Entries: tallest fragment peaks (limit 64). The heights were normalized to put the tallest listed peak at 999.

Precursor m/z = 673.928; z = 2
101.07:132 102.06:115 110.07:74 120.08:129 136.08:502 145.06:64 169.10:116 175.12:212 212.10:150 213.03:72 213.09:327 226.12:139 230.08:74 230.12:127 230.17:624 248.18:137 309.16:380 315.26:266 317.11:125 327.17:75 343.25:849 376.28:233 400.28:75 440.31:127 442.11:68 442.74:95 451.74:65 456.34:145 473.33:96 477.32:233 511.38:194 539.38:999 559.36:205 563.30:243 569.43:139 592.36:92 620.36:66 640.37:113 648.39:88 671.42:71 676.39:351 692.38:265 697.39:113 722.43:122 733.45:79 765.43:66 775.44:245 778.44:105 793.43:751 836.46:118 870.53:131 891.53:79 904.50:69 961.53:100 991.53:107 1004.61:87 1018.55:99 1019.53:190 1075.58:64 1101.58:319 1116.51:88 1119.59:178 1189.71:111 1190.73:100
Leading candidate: [+229.1629]-LLLWDTK[+229.1629]
P(correct): 99%
Mods: a TMT 6/10/11-plex tag on the N-terminus and a TMT 6/10/11-plex tag on K7 | Molecular formula: C59[13C]8H109N11[15N]2O15 | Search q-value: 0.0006 | Residues the ladder does not order: none
Interpreted peaks: intact tag 230.17; a1 315.26; b1 343.25; y1 376.28; b2 456.34; y2 477.32; b3 569.43; y3 592.36; y4 778.44; b5 870.53; y5 891.53; y6 1004.61
Apparently also in the isolation window: [+229.1629]-FEGIVEDYNYGTLLR, 3+, precursor 673.35. Ions: y1 175.12; y5 559.36; b4 676.39; y6 722.43; b7 1019.53

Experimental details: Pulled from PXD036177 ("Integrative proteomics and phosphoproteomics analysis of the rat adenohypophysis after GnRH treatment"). Sample origin: Rattus norvegicus. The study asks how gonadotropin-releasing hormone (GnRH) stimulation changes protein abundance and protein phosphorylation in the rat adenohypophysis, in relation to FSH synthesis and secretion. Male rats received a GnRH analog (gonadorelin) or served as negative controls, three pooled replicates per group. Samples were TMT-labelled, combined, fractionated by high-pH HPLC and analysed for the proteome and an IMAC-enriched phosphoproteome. Digestion protease: trypsin. Instrument: Q Exactive HF, HCD.